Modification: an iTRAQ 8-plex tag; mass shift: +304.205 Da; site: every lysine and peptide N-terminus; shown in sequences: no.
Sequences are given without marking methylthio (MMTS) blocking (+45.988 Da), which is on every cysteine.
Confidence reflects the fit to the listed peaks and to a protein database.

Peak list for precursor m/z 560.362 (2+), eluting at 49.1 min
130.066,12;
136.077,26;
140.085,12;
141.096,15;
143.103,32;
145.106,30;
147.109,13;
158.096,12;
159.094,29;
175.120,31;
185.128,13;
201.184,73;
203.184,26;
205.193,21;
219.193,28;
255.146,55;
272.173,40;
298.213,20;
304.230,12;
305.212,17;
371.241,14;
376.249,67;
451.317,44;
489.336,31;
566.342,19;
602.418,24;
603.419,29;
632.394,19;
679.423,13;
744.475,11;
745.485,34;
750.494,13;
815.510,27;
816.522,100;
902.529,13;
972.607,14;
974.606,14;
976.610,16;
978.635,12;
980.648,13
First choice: ALLFVPR
P(correct): 0.98
PTMs: only the fixed ones; Formula: C47[13C]7H90N13[15N]O11; Bond coverage: 6 of 6; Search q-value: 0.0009; Order not fixed by the main ion series: none
Peak labels:
175.120,y1
272.173,y2
371.241,y3
744.475,y6
376.249,b1
489.336,b2
602.418,b3
255.146,y2-NH3
305.212,whole tag

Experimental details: Organism(s): Homo sapiens. Experimental condition: strain: Calu-3; material: cells. Protease used: trypsin. Acquired on TripleTOF 5600.